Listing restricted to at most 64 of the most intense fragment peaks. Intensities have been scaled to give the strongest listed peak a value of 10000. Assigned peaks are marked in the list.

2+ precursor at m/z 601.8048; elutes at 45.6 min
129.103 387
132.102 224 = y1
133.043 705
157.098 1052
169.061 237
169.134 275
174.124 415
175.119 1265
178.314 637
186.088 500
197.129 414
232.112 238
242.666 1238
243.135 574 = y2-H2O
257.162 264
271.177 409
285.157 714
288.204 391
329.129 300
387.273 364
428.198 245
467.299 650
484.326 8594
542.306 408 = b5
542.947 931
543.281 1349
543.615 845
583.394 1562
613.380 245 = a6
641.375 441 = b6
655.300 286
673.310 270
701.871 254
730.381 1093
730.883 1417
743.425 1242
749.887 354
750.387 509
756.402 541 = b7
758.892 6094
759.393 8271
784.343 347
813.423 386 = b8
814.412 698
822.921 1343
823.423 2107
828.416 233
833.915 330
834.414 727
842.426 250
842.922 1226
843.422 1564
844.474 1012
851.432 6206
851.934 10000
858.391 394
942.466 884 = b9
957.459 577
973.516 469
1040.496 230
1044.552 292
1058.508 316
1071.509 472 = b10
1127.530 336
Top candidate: RGSIQVDGEEL
Reliability: 90%
Molecular formula: C49H83N15O20
Calculated monoisotopic mass: 1201.5939 Da
Share of listed intensity explained: 5%
Bonds covered: 6 of 10
Precursor neutral mass: 1201.595 Da
Specificity: one end was not made by the enzyme
Order not fixed by the main ion series: R1-Q5

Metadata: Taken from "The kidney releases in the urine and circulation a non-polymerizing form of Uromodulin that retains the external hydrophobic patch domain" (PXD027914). The sample originates from Homo sapiens. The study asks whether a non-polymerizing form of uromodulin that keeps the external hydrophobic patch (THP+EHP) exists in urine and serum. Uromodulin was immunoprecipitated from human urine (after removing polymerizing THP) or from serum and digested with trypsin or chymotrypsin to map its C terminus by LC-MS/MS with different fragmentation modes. Sample conditions: method: Orbitrap Fusion Lumos, chymotrypsin digest, EThcD. Cleaved with chymotrypsin. Tandem mass spectra were obtained by HCD.